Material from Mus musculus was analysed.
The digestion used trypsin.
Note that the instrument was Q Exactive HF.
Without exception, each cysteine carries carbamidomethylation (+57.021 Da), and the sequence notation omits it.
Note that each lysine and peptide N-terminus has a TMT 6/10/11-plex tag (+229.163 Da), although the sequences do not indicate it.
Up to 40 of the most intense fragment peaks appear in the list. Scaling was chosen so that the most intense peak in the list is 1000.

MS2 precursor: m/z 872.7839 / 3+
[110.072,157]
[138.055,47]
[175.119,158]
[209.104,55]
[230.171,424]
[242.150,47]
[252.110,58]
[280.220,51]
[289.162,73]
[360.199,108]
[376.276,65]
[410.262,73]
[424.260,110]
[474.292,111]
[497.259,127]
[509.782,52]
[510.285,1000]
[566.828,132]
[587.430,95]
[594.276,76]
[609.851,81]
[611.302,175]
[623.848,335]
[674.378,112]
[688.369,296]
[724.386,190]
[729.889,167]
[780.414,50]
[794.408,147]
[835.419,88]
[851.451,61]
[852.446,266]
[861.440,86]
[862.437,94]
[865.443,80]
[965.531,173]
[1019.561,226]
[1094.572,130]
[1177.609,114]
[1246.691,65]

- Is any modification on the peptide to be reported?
  Yes; oxidation on M9.

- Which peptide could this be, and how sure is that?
  1. KMEGDLNEM[Oxidation]EIQLNHANR: 99%

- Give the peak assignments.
  110.07: immonium H
175.12: y1+
209.10: internal-HA
230.17: cleaved tag
242.15: internal-IQ
252.11: internal-NH
289.16: y2+
360.20: y3+
424.26: b3++
497.26: y4+
510.29: b5++
566.83: b6++
587.43: b1+
594.28: y5-NH3+
611.30: y5+
623.85: b7++
688.37: b8++
724.39: y6+
835.42: y7-NH3+
851.45: precursor-CH4SO+++
852.45: y7+
965.53: y8+
1019.56: b5+
1094.57: y9+
1177.61: y10-CH4SO+
1246.69: b7+

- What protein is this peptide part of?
  Myosin-4 (Myh4, Q5SX39), residues 1621 to 1638; it is shared, with other genes numbering 1.

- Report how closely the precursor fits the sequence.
  Using the theoretical m/z of 872.7807, one obtains an error of +3.7 ppm.

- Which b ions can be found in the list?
  b1, b3, b5, b6, b7 and b8.

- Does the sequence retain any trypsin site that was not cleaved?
  missed=1; after K1.